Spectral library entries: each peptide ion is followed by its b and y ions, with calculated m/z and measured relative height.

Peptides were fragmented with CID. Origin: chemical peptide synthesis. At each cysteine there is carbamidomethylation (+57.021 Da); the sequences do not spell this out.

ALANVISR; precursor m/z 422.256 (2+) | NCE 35
175.119=5% <y1>
185.128=49% <b2>
256.166=10% <b3>
262.151=20% <y2>
294.677=1% <y5 2+>
330.195=8% <y6 2+>
370.208=7% <b4>
375.235=62% <y3>
386.737=5% <y7 2+>
469.277=28% <b5>
474.303=12% <y4>
582.361=11% <b6>
588.346=25% <y5>
659.383=100% <y6>
669.393=2% <b7>
772.468=1% <y7>

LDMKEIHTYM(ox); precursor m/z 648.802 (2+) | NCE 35
229.118=2% <b2>
309.152=1% <b5 2+>
329.117=11% <y2>
360.159=2% <b3>
405.179=1% <y6 2+>
430.164=11% <y3>
434.223=1% <b7 2+>
469.226=3% <y7 2+>
484.747=7% <b8 2+>
488.254=4% <b4>
534.746=100% <y8 2+>
566.279=10% <b9 2+>
567.223=34% <y4>
592.260=10% <y9 2+>
617.296=47% <b5>
680.307=9% <y5>
730.380=22% <b6>
809.350=16% <y6>
867.439=25% <b7>
937.445=9% <y7>
968.487=12% <b8>
1068.485=5% <y8>
1131.550=7% <b9>
1183.512=1% <y9>

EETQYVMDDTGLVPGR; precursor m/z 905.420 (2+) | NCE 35
259.092=1% <b2>
329.193=78% <y3>
360.140=1% <b3>
428.262=32% <y4>
465.238=1% <y9 2+>
488.199=1% <b4>
541.346=3% <y5>
580.292=1% <y11 2+>
598.367=9% <y6>
651.262=5% <b5>
699.415=7% <y7>
725.853=1% <y13 2+>
750.330=9% <b6>
776.377=4% <y14 2+>
814.442=8% <y8>
881.371=6% <b7>
929.469=17% <y9>
996.398=3% <b8>
1060.509=33% <y10>
1111.425=4% <b9>
1159.578=19% <y11>
1212.473=6% <b10>
1269.494=2% <b11>
1322.641=8% <y12>
1382.578=28% <b12>
1450.699=1% <y13>
1481.646=100% <b13>
1551.747=1% <y14>
1578.699=1% <b14>
1635.721=1% <b15>
1680.790=1% <y15>

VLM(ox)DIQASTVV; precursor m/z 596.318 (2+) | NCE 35
213.160=1% <b2>
217.155=3% <y2>
318.202=11% <y3>
360.195=41% <b3>
405.234=8% <y4>
475.222=3% <b4>
476.271=15% <y5>
588.306=100% <b5>
604.330=18% <y6>
716.365=27% <b6>
717.414=7% <y7>
787.402=12% <b7>
832.441=38% <y8>
874.434=8% <b8>
975.482=9% <b9>
979.477=1% <y9>
1074.550=6% <b10>
1092.561=1% <y10>

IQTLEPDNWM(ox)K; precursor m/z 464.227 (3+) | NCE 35
147.113=1% <y1>
240.617=1% <y3 2+>
242.150=1% <b2>
294.148=2% <y2>
297.639=5% <y4 2+>
343.198=1% <b3>
355.152=1% <y5 2+>
403.679=100% <y6 2+>
456.282=10% <b4>
468.200=1% <y7 2+>
480.228=4% <y3>
524.742=1% <y8 2+>
575.266=1% <y9 2+>
585.324=25% <b5>
594.270=8% <y4>
639.295=2% <y10 2+>
682.377=1% <b6>
709.297=2% <y5>
797.404=1% <b7>
806.350=18% <y6>
911.447=1% <b8>
935.393=1% <y7>
1048.477=1% <y8>
1097.526=1% <b9>

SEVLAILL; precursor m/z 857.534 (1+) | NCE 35
245.186=1% <y2>
316.150=2% <b3>
358.270=1% <y3>
429.234=4% <b4>
429.307=4% <y4>
500.271=25% <b5>
542.391=4% <y5>
613.356=93% <b6>
641.460=2% <y6>
726.440=100% <b7>
770.502=1% <y7>

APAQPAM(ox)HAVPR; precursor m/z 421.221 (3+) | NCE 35
169.097=10% <b2>
175.119=1% <y1>
186.124=10% <y3 2+>
240.134=5% <b3>
272.172=6% <y2>
290.172=5% <y5 2+>
363.689=2% <y6 2+>
368.193=13% <b4>
371.240=12% <y3>
399.208=4% <y7 2+>
410.692=9% <b8 2+>
442.277=8% <y4>
446.211=12% <b9 2+>
447.734=100% <y8 2+>
465.246=1% <b5>
495.745=2% <b10 2+>
511.764=6% <y9 2+>
536.283=1% <b6>
544.271=1% <b11 2+>
547.282=49% <y10 2+>
579.336=22% <y5>
595.809=17% <y11 2+>
683.318=2% <b7>
726.372=1% <y6>
797.409=1% <y7>
894.461=6% <y8>

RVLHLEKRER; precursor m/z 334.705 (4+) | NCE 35
154.092=1% <y3 3+>
175.119=14% <y1>
239.805=18% <y5 3+>
250.154=1% <b6 3+>
253.664=30% <b4 2+>
256.177=19% <b2>
277.500=7% <y6 3+>
292.852=2% <b7 3+>
294.682=99% <y4 2+>
304.162=8% <y2>
310.206=10% <b5 2+>
323.186=32% <y7 3+>
344.886=1% <b8 3+>
359.204=35% <y5 2+>
360.881=9% <y8 3+>
369.261=45% <b3>
374.727=37% <b6 2+>
387.900=21% <b9 3+>
393.903=6% <y9 3+>
415.746=100% <y6 2+>
460.263=1% <y3>
484.275=20% <y7 2+>
506.320=18% <b4>
540.817=3% <y8 2+>
590.352=1% <y9 2+>

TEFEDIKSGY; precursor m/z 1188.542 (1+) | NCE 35
378.166=3% <b3>
454.230=39% <y4>
507.209=5% <b4>
567.314=25% <y5>
622.235=29% <b5>
682.341=11% <y6>
735.320=50% <b6>
811.383=5% <y7>
863.415=9% <b7>
950.447=100% <b8>
958.452=32% <y8>
1007.468=37% <b9>
1087.494=1% <y9>

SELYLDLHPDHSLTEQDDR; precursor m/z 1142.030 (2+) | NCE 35
330.166=5% <b3>
405.173=1% <y3>
493.229=2% <b4>
533.231=11% <y4>
534.772=15% <b9 2+>
550.752=2% <y9 2+>
592.285=5% <b10 2+>
606.313=3% <b5>
608.265=3% <y10 2+>
660.815=3% <b11 2+>
662.274=3% <y5>
704.331=12% <b12 2+>
721.340=23% <b6>
725.321=11% <y12 2+>
763.322=14% <y6>
811.396=2% <b14 2+>
834.424=16% <b7>
876.406=7% <y7>
963.438=26% <y8>
971.483=60% <b8>
997.461=27% <b17 2+>
1033.993=3% <y17 2+>
1054.974=9% <b18 2+>
1068.536=12% <b9>
1098.514=10% <y18 2+>
1100.497=100% <y9>
1183.563=28% <b10>
1215.524=2% <y10>
1312.576=99% <y11>
1320.622=4% <b11>
1407.654=1% <b12>
1449.635=31% <y12>
1562.719=11% <y13>
1677.746=1% <y14>
1750.828=3% <b15>
1790.830=2% <y15>
1878.887=2% <b16>
1993.914=2% <b17>

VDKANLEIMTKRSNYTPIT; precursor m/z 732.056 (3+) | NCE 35
215.103=1% <b2>
233.150=1% <y2>
330.202=11% <y3>
343.198=1% <b3>
385.706=1% <b7 2+>
414.235=3% <b4>
431.250=3% <y4>
442.248=1% <b8 2+>
476.248=1% <y8 2+>
507.768=1% <b9 2+>
528.278=1% <b5>
540.296=1% <y9 2+>
558.292=1% <b10 2+>
590.820=2% <y10 2+>
594.313=2% <y5>
622.339=6% <b11 2+>
641.362=4% <b6>
656.340=4% <y11 2+>
700.390=6% <b12 2+>
708.356=3% <y6>
712.882=6% <y12 2+>
743.906=1% <b13 2+>
770.404=5% <b7>
777.403=3% <y13 2+>
795.388=1% <y7>
800.927=3% <b14 2+>
833.945=3% <y14 2+>
882.459=19% <b15 2+>
883.488=15% <b8>
890.967=14% <y15 2+>
926.485=34% <y16 2+>
932.983=100% <b16 2+>
951.489=2% <y8>
981.509=5% <b17 2+>
990.533=15% <y17 2+>
1014.529=2% <b9>
1038.051=49% <b18 2+>
1048.046=4% <y18 2+>
1079.584=1% <y9>
1115.577=1% <b10>
1180.632=1% <y10>
1243.672=1% <b11>
1311.673=1% <y11>
1399.773=1% <b12>
1424.757=1% <y12>
1486.805=1% <b13>
1553.799=1% <y13>
1763.911=1% <b15>
1851.963=1% <y16>

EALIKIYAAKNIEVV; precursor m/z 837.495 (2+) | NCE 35
314.171=9% <b3>
346.197=1% <y3>
416.252=1% <b7 2+>
422.250=1% <y8 2+>
427.255=9% <b4>
459.281=1% <y4>
487.289=1% <b9 2+>
551.337=2% <b10 2+>
555.350=7% <b5>
560.324=1% <y10 2+>
573.324=5% <y5>
608.358=5% <b11 2+>
624.372=4% <y11 2+>
664.900=9% <b12 2+>
668.434=25% <b6>
680.914=5% <y12 2+>
701.419=11% <y6>
729.422=43% <b13 2+>
737.456=3% <y13 2+>
772.456=16% <y7>
778.956=100% <b14 2+>
831.497=2% <b7>
843.493=3% <y8>
902.535=22% <b8>
973.572=35% <b9>
1006.557=22% <y9>
1101.667=12% <b10>
1119.641=16% <y10>
1215.710=3% <b11>
1247.736=10% <y11>
1328.794=9% <b12>
1360.820=1% <y12>
1457.836=4% <b13>
1473.904=1% <y13>
1556.905=1% <b14>

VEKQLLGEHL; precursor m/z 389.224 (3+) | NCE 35
132.102=1% <y1>
179.110=1% <b3 2+>
228.116=2% <y4 2+>
229.118=11% <b2>
243.140=1% <b4 2+>
269.161=4% <y2>
284.658=11% <y5 2+>
299.682=8% <b5 2+>
341.200=2% <y6 2+>
356.224=32% <b6 2+>
357.213=1% <b3>
398.203=2% <y3>
405.229=1% <y7 2+>
449.256=1% <b8 2+>
455.225=100% <y4>
469.277=41% <y8 2+>
485.272=4% <b4>
517.785=9% <b9 2+>
533.798=36% <y9 2+>
568.309=19% <y5>
598.356=17% <b5>
681.393=1% <y6>
711.440=1% <b6>
768.461=1% <b7>
809.452=1% <y7>
897.504=1% <b8>
937.547=1% <y8>